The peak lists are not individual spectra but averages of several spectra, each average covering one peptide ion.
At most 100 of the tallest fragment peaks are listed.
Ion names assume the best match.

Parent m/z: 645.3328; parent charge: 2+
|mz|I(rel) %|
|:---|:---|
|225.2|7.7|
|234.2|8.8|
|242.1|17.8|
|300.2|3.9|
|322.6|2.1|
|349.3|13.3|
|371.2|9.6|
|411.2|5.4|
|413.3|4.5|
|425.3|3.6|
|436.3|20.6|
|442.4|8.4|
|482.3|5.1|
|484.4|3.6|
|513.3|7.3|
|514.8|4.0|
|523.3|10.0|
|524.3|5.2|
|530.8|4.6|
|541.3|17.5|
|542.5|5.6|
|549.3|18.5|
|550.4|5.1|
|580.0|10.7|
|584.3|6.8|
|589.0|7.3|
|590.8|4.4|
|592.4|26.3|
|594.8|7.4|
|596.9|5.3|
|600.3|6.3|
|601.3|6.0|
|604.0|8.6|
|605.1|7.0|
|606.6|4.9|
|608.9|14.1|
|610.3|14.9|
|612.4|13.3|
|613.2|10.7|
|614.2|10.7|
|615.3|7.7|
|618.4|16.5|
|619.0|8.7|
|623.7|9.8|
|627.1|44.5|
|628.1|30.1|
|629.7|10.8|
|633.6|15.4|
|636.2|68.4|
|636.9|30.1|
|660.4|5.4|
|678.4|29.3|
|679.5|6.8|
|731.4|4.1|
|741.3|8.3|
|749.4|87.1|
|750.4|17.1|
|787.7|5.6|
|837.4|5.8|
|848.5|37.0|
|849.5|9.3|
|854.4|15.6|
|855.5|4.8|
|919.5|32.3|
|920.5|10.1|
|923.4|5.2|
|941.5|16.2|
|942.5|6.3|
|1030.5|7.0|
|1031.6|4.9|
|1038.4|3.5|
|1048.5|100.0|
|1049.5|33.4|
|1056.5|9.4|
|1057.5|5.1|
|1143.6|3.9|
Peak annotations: 234.2 = y2, 349.3 = y3, 436.3 = y4, 549.3 = y5, 678.4 = y6, 749.4 = y7, 848.5 = y8, 919.5 = y9, 1048.5 = y10, 589.0 = y11++, 242.1 = b2, 371.2 = b3, 442.4 = b4, 541.3 = b5, 612.4 = b6, 741.3 = b7, 854.4 = b8, 941.5 = b9, 1056.5 = b10, 1143.6 = b11, 660.4 = y6-H2O, 731.4 = y7-H2O, 1030.5 = y10-H2O, 580.0 = y11-H2O++, 225.2 = b2-NH3, 425.3 = b4-NH3, 523.3 = b5-H2O, 837.4 = b8-NH3, 513.3 = a5, 636.2 = prec-H2O++, 550.4 = y5 isotope, 679.5 = y6 isotope, 750.4 = y7 isotope, 849.5 = y8 isotope, 855.5 = b8 isotope, 920.5 = y9 isotope, 942.5 = b9 isotope, 1049.5 = y10 isotope, 1057.5 = b10 isotope
Putative peptide: LQEAVAELSDSK (secure, 99%)
Mods: none
Elemental formula: C54H92N14O22
Calculated mass: 1288.6511 Da
Taxon: Schizosaccharomyces pombe

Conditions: The sample material stems from Schizosaccharomyces pombe. Method used for fragmentation: CID. Fragments were measured at unit resolution, so match them within 0.5 m/z.